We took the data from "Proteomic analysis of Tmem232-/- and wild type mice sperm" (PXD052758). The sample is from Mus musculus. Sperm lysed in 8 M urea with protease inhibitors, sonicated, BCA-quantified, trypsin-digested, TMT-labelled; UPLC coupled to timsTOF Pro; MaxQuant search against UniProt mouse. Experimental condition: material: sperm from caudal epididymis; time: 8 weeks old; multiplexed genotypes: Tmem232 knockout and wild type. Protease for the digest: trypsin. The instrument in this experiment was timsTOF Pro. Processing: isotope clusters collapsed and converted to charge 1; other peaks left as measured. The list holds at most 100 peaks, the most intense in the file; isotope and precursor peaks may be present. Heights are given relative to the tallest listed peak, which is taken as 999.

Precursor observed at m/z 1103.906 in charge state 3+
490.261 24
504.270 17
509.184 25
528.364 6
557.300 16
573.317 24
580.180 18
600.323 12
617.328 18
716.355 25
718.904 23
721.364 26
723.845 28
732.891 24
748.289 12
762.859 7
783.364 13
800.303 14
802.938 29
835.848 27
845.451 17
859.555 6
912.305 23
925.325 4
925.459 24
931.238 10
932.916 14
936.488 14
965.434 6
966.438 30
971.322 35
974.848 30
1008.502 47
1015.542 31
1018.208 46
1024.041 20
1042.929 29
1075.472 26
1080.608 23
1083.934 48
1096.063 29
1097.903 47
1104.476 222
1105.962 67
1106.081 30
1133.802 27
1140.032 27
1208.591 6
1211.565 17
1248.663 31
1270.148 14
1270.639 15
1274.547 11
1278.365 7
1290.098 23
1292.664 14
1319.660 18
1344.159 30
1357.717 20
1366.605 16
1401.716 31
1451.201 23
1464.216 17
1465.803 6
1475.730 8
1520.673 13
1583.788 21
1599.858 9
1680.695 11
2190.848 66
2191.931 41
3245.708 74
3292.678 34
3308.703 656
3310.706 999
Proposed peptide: SVVLMSHLGRPDGIPM[Oxidation]PDKYSLEPVADELK
Match confidence: 55%
Not ruled out: another sequence or form, 45%
Fragment matches:
ion	m/z
y4	504.270
b6	617.328
b10	1080.608
b12	1292.664
b19²⁺	1024.041
b23²⁺	1270.148
y5-H2O	557.300
prec-H2O³⁺	1097.903
b23²⁺ M+1	1270.639